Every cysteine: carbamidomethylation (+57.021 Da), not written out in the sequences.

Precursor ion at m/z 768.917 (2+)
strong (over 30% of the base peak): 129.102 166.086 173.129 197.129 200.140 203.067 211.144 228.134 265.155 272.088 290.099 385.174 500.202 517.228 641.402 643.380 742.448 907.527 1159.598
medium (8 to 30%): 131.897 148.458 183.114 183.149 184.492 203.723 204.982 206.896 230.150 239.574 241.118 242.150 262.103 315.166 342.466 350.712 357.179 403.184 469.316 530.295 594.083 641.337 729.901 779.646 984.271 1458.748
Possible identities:
#1 SDSLNITATKAGIVF | almost certain
Bonds covered: 8 of 14
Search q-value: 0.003
Protein's organism: Caenorhabditis elegans
Observed mass: 1535.819 Da
Order not fixed by the main ion series: S1-D2, T7-G12
Annotation: 166.09 y1, 265.16 y2, 907.53 y9, 203.07 b2, 290.10 b3, 403.18 b4, 517.23 b5, 1159.60 b12, 272.09 b3-H2O, 385.17 b4-H2O, 500.20 b5-NH3, 262.10 a3, 242.15 int(AGI), 315.17 int(SLN)

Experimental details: The biological source of the sample is Caenorhabditis elegans. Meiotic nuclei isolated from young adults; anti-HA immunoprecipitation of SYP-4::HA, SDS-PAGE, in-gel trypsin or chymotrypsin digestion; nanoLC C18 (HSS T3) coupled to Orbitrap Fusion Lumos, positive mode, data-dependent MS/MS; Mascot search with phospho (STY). Experimental condition: strain: syp-4::ha(ie29); gfp::cosa-1(meIs8); genotype: HA-tagged SYP-4, GFP-tagged COSA-1; material: meiotic nuclei from germline; time: young adult (48 hours after L1); medium: peptone-enriched nematode growth medium with E. coli OP50; treatment: bait: anti-HA antibody (SYP-4::HA); extract: anti-HA immunoprecipitation, in-gel digestion. Protein digestion was performed with chymotrypsin.